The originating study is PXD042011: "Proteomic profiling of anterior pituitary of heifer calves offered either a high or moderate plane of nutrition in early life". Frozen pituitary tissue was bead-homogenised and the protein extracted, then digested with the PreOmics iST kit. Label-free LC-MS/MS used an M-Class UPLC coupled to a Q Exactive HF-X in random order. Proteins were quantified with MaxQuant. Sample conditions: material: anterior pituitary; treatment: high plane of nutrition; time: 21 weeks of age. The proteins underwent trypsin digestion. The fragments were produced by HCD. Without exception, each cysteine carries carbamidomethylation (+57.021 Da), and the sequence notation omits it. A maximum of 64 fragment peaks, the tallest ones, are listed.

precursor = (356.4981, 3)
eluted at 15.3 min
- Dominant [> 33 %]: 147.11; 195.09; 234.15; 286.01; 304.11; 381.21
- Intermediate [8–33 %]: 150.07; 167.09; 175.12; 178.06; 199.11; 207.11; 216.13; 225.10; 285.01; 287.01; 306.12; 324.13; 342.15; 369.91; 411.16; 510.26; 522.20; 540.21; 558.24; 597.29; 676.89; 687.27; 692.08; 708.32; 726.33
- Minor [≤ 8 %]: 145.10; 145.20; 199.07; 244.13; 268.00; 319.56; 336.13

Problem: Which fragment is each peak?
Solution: 147.11 y(1)+; 234.15 y(2)+; 381.21 y(3)+; 726.33 y(6)+; 324.13 GHE internal; 708.32 y(6)-H2O+; 342.15 b(3)+; 597.29 y(5)+; 216.13 y(2)-H2O+; 411.16 GHES internal; 687.27 b(6)+; 306.12 GHE-H2O internal; 510.26 y(4)+; 558.24 b(5)+

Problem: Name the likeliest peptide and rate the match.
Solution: FGHESEFSK (confidence 0.99)

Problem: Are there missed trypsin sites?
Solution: Missed cleavages: none.